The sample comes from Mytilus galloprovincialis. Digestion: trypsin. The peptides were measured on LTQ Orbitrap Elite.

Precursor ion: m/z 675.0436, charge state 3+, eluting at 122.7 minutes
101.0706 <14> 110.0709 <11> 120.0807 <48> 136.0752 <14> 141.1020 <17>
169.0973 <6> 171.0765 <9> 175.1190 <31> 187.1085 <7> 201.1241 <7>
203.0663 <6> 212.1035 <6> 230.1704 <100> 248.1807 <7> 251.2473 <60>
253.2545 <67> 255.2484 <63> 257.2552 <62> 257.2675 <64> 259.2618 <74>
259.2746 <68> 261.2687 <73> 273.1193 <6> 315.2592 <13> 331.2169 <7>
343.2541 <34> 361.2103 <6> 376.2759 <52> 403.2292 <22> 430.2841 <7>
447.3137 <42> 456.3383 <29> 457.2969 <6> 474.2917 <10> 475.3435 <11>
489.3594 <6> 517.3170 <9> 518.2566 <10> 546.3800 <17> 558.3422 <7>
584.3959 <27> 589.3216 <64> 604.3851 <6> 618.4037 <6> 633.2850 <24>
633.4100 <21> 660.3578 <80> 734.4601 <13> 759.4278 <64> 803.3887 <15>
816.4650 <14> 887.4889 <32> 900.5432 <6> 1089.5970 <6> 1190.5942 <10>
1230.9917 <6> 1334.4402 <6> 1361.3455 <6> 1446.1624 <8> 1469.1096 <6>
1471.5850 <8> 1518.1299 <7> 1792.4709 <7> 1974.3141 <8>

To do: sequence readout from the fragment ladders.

At charge 3+, a precursor m/z of 675.0436 gives a neutral mass of 2022.109 Da.

y ladder, read from the C-terminal end, beginning with water plus a proton (19.018):
y1 376.2759: +357.2581 = K(+229.16)
y2 447.3137: +71.0378 = A
y3 546.3800: +99.0663 = V
y4 633.4100: +87.0300 = S
y5 734.4601: +101.0501 = T
Mass difference, last y ion to MH+: 1288.66 = a gap that this step does not resolve

For the b series, read from the N-terminus and start from a proton (1.007):
b1 361.2103: +360.2030 = M with the terminal +229.16
b2 474.2917: +113.0814 = L/I
b3 589.3216: +115.0299 = D
b4 660.3578: +71.0362 = A
b5 759.4278: +99.0700 = V
b6 887.4889: +128.0611 = Q
b 1190.5942: +303.1053 = a gap that this step does not resolve

From b 1190.5942, y 734.4601 and the neutral mass: 99.07 = V

Reading, N- to C-terminus: [TMT6plex]-MLDAVQ[303.1053 Da]VTSVAK[TMT6plex] (unresolved stretches are given as masses). L is written for L/I.

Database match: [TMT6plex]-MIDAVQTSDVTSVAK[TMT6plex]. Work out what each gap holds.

- TSD: calculated 303.107, observed 303.1053
Its calculated mass is 2022.107 Da, and the precursor gives 2022.109.

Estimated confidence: very strong
Peak labels: 101.0706 [Imm-Q]; 230.1704 [cleaved tag]; 361.2103 [b1]; 376.2759 [y1]; 430.2841 [y2-17]; 447.3137 [y2]; 474.2917 [b2]; 546.3800 [y3]; 589.3216 [b3]; 633.4100 [y4]; 660.3578 [b4]; 734.4601 [y5]; 759.4278 [b5]; 887.4889 [b6]; 1190.5942 [b9]